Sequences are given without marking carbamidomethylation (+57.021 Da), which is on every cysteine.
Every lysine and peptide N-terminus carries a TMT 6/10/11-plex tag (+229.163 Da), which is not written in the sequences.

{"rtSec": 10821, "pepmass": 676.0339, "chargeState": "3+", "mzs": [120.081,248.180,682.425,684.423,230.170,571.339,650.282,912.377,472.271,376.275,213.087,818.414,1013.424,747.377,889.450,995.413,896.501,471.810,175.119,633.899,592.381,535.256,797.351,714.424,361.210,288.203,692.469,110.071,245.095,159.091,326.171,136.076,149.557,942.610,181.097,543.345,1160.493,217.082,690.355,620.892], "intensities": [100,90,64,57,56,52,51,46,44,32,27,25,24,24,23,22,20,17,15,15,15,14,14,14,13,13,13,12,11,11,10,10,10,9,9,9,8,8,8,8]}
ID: NQVIPDLQAAGWSELR
Certainty: 99%
Calculated mass: 2025.0846 Da | Precursor error: -2.3 ppm | Explained intensity: 36% | Bonds covered: 10 of 15 | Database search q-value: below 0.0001 | Neutral mass: 2025.080 Da | Residues whose order the peaks leave open: N1-Q2, P5-D6, L7-Q8, W12-E14
Marked peaks: 684.42 b4, 230.17 intact tag, 571.34 b3, 472.27 b2, 818.41 y7, 747.38 y6, 889.45 y8, 896.50 b6, 175.12 y1, 288.20 y2, 159.09 W immonium, 326.17 internal IPD, 543.35 a3, 690.36 y5

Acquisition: organism=Sus scrofa domesticus. Experimental condition: strain: Large White; material: myocardial tissue. Digestion of the proteins employed trypsin. The instrument was Orbitrap Fusion, and the fragmentation method was HCD.